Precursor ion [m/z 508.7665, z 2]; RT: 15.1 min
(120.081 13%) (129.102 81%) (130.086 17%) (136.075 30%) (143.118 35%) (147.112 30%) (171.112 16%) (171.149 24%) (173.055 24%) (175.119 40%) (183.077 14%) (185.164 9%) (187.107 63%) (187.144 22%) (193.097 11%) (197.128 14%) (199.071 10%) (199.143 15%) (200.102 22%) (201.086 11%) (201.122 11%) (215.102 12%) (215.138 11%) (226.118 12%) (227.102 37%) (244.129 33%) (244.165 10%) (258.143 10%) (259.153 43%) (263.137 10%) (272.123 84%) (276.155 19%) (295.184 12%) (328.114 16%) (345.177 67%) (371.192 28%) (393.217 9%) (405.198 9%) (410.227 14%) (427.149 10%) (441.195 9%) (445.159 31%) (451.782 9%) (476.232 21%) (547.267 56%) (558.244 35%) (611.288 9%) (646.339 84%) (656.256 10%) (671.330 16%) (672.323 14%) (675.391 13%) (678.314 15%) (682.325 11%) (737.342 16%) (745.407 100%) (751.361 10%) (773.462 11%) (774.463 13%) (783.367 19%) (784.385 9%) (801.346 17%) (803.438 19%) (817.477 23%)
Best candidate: DGVVVAAEEK (prob. 0.99)
PTMs: none; Elemental formula: C43H73N11O17; Intensity explained: 39%; Cleavages seen: 8 of 9; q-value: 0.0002; Observed mass: 1015.518 Da; Order not shown by the fragments: D1-G2
Peaks accounted for:
147.112,y(1)
276.155,y(2)
405.198,y(3)
476.232,y(4)
547.267,y(5)
646.339,y(6)
745.407,y(7)
173.055,b(2)
272.123,b(3)
371.192,b(4)
129.102,y(1)-H2O
130.086,y(1)-NH3
258.143,y(2)-H2O
244.129,a(3)

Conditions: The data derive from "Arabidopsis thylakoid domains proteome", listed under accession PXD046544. organism=Arabidopsis thaliana. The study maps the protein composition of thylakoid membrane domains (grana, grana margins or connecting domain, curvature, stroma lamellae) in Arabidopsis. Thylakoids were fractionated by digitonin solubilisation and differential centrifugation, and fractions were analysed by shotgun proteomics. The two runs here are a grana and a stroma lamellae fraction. Thylakoids from rosettes solubilised with digitonin, fractions pelleted by differential centrifugation; short SDS-PAGE, in-gel trypsin digestion; C18 nanoLC 60 min gradient, Q Exactive HF data-dependent MS/MS, iRT peptides spiked. Conditions of this sample: strain: Col-0; genotype: wild type; material: thylakoid stroma lamellae fraction. Proteins were cut into peptides with trypsin. Fragmentation mode: HCD.